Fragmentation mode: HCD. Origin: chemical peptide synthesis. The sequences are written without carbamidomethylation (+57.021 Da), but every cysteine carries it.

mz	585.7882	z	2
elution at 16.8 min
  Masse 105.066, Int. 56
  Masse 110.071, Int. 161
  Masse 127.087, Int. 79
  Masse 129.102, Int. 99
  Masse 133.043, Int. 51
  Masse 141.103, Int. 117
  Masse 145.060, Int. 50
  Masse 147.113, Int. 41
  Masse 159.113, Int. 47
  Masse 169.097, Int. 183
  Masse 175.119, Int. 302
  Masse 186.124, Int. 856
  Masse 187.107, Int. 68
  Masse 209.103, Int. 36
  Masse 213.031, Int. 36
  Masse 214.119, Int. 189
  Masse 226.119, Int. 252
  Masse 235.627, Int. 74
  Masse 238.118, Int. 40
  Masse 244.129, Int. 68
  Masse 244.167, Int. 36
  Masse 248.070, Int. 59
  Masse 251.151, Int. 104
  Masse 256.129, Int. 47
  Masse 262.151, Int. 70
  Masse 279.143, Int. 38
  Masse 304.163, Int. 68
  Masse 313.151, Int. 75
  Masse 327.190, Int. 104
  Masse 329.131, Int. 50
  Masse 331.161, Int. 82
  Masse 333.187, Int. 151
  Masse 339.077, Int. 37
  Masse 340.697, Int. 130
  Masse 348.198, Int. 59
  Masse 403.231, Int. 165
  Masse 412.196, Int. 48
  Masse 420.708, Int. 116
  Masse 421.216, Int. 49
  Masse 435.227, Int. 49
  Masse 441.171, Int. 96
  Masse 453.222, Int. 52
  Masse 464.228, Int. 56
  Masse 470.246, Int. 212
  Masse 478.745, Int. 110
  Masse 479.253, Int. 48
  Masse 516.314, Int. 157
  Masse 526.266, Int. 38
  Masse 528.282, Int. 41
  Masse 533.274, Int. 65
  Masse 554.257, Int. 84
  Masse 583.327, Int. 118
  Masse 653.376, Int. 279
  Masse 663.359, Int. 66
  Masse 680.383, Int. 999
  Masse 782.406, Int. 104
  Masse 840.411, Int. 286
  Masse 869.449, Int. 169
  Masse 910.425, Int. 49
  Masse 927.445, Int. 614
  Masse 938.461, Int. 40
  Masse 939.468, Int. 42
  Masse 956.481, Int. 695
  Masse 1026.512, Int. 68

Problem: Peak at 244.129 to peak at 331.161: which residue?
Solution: The difference is 87.032, which corresponds to serine (S), residue mass 87.032.

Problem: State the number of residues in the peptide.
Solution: 11 residues.

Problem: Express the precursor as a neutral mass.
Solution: Applying (m/z − 1.00728) × 2 yields 1169.562 Da.

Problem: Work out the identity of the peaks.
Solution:
Imm-H 110.071
Imm-C(cam) 133.043
b2 145.060
int. SV-CO 159.113
int. SV-H2O 169.097
y1 175.119
int. SV 187.107
int. HA 209.103
b3-H2O 226.119
b3 244.129
int. SC 248.070
int. LH 251.151
y2 262.151
b4-H2O 313.151
b4 331.161
y3 333.187
y6^2 340.697
y7-NH3^2 412.196
y7^2 420.708
y4-NH3 453.222
y8^2 464.228
y4 470.246
y5 583.327
y6-NH3 663.359
y6 680.383
y7 840.411
y8-NH3 910.425
y8 927.445
y9 1026.512

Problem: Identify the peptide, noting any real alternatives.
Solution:
1) GSVSCPLHASR (very high, 99%)